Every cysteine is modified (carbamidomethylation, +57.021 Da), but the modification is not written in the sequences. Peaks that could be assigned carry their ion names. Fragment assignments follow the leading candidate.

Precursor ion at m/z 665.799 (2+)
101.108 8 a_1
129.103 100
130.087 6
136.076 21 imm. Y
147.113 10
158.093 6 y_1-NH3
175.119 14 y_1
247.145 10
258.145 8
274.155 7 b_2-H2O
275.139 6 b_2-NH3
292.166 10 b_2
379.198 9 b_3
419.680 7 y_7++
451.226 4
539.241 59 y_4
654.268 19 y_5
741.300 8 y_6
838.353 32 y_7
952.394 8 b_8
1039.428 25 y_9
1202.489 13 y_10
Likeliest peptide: KYSNPSN(+0.98)CFGR (confidence 99%)
PTMs: deamidation on N7
Formula: C56H83N17O19S
Share of listed intensity explained: 65%
Bond coverage: 9 of 10
Species: Equus caballus
Neutral mass: 1329.583 Da
Order taken from the database: F9-G10

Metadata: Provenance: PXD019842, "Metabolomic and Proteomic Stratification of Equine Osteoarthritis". The sample originates from Equus caballus. Experimental condition: material: synovial fluid; extract: native (no depletion). Protease: trypsin. Measured on Q Exactive.